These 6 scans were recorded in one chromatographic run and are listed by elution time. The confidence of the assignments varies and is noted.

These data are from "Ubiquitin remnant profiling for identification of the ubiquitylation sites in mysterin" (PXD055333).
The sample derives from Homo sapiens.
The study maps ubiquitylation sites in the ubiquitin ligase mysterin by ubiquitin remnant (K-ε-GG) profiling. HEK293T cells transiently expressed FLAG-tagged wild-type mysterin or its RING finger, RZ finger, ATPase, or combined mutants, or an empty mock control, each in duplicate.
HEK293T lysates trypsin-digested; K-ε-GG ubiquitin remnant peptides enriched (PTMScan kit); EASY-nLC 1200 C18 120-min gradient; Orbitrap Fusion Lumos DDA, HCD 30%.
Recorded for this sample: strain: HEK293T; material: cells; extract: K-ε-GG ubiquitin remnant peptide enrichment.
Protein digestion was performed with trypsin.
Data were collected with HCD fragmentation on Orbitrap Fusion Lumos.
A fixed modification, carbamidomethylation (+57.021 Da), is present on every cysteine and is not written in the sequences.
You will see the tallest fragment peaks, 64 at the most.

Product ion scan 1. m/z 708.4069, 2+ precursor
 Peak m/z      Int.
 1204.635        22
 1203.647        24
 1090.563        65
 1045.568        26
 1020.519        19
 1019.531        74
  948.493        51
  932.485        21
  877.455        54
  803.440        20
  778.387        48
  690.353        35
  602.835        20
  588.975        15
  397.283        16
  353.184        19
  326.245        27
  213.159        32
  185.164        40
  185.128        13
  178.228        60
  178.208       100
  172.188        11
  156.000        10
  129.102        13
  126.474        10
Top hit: VLLAAAVCTK(gg)AGK (0.95)
Theoretical neutral mass: 1414.7966 Da
Mass error: +1.9 ppm
Source protein: Coatomer subunit delta (ARCN1, P48444)
Measured neutral mass: 1414.799 Da
Assigned peaks: 1019.531 -> y9; 1090.563 -> y10; 877.455 -> y7; 948.493 -> y8; 778.387 -> y6; 185.164 -> a2; 213.159 -> b2; 326.245 -> b3; 1203.647 -> y11; 397.283 -> b4; 185.128 -> int LA; 129.102 -> y1-H2O

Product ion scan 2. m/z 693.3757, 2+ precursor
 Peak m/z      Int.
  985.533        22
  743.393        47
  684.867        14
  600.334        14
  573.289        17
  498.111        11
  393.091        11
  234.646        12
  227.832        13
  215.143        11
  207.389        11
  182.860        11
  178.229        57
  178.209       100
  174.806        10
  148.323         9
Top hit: WTLK(gg)GIHNFR (0.90)
Theoretical neutral mass: 1384.7364 Da
Mass error: +0.3 ppm
Source protein: WD repeat-containing protein 48 (WDR48, Q8TAF3)
Measured neutral mass: 1384.737 Da
Assigned peaks: 743.393 -> y6; 985.533 -> y7; 573.289 -> y4; 600.334 -> y9 2+; 684.867 -> prec-NH3 2+

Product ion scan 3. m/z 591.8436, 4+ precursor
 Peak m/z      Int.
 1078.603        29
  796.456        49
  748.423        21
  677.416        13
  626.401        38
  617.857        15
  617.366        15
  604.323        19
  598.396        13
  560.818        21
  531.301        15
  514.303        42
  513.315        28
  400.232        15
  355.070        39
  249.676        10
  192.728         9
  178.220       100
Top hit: RGSVLLFPSRPGLLK(gg)DPGVGGK (0.60) or something else (0.40)
Measured neutral mass: 2363.345 Da
Assigned peaks: 796.456 -> y15 2+; 514.303 -> y6; 626.401 -> b6; 513.315 -> b5; 400.232 -> b4; 531.301 -> y15 3+

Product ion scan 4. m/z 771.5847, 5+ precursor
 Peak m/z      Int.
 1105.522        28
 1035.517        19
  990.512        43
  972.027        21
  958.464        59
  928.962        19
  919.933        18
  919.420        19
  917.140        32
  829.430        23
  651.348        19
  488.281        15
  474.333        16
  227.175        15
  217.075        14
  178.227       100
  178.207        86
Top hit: LRFPAEDEFPDLSAHNNHM(ox)AK(gg)VLTPELYAELR (0.60) or something else (0.40)
Measured neutral mass: 3852.887 Da
Assigned peaks: 958.464 -> b8; 990.512 -> y8; 917.140 -> y23 3+; 1105.522 -> b9; 829.430 -> b7; 651.348 -> y5; 488.281 -> y4

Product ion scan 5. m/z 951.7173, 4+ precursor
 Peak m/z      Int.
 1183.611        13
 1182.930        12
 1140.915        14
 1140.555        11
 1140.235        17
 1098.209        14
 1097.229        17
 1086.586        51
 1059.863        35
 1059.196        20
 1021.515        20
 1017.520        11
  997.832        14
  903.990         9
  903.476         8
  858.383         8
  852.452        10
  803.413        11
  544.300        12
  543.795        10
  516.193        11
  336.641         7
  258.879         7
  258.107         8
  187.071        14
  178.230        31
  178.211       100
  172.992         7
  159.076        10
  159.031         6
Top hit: DAAEELNASSRPQTWDEVTVEFK(gg)PGLFHGVGFR (0.60) or something else (0.40)
Measured neutral mass: 3802.840 Da
Assigned peaks: 1086.586 -> y10; 1059.196 -> y27 3+; 187.071 -> b2; 544.300 -> y10 2+ 13C; 1182.930 -> y30 3+; 516.193 -> b5; 159.076 -> a2; 543.795 -> y10 2+; 852.452 -> y14 2+; 258.107 -> b3

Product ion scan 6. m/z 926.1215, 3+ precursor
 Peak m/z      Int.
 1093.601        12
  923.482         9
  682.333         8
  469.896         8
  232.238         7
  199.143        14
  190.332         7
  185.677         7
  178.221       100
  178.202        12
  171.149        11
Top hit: VVETEDAYK(gg)FAGQMGIQLFETSAK (0.60) or something else (0.40)
Measured neutral mass: 2775.343 Da
Assigned peaks: 199.143 -> b2; 1093.601 -> y10; 171.149 -> a2; 923.482 -> y8; 682.333 -> y6